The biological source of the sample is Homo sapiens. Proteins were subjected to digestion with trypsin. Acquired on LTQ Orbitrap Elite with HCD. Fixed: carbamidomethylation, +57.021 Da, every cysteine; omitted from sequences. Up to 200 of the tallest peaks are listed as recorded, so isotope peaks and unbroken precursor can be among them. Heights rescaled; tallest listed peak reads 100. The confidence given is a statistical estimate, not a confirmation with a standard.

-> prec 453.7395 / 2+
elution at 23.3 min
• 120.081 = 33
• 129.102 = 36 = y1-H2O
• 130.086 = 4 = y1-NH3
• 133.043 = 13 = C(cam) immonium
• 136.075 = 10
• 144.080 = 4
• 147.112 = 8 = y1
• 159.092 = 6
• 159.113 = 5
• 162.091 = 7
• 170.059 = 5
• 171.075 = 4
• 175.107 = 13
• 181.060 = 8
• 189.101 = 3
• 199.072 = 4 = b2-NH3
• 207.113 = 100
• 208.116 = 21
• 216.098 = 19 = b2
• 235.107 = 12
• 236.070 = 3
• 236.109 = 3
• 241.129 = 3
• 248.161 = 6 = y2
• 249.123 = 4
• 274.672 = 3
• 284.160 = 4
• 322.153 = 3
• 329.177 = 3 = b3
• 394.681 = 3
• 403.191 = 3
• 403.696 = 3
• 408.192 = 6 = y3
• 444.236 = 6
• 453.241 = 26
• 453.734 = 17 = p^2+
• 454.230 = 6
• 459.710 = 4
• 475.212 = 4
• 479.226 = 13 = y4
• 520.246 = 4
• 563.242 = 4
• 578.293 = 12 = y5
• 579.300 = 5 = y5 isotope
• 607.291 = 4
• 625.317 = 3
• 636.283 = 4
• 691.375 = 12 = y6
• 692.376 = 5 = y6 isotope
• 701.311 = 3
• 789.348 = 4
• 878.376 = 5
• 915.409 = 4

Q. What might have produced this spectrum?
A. SQLVACTK (prob. 99%)

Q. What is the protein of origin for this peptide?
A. Talin-1 (TLN1, Q9Y490), residues 714 to 721.

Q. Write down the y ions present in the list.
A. y1, y2, y3, y4, y5 and y6.